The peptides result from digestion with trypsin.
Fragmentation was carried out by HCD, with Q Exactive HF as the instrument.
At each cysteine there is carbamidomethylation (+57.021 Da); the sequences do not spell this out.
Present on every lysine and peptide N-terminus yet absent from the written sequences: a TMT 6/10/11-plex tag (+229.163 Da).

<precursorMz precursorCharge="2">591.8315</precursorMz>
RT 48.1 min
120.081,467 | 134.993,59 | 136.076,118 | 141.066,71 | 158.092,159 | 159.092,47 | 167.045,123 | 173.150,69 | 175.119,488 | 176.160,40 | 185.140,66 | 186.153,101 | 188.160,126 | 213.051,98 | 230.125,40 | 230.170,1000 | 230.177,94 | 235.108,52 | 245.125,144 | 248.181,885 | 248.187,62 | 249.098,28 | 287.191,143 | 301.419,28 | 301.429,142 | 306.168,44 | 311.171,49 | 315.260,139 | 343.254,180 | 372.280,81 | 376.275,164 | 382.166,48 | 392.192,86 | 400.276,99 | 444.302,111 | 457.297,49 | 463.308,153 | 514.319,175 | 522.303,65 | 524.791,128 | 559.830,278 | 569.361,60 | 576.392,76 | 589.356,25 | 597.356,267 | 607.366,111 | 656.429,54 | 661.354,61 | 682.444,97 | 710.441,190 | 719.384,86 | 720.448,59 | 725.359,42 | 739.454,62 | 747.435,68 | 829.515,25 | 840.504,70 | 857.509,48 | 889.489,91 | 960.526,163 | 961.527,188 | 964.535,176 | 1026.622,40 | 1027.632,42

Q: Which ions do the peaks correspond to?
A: y1 at 175.119; y4 at 522.303; y7 2+ at 392.192; b1 at 287.191; b2 at 400.276; b3 at 457.297; b4 at 514.319; b5 at 661.354; y1-NH3 at 158.092; y2-NH3 at 245.125; y7-CH4SO at 719.384; b5-CH4SO at 597.356; b6-CH4SO at 710.441; b7-CH4SO at 857.509; a2 at 372.280; parent-CH4SO 2+ at 559.830; imm F at 120.081; whole tag at 230.170

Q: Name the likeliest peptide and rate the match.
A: GLGGM(ox)LFSR 99%

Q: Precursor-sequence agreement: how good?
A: The m/z calculates to 591.8288, so the error is +4.6 ppm.

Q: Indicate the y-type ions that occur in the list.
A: y1, y4 and y7.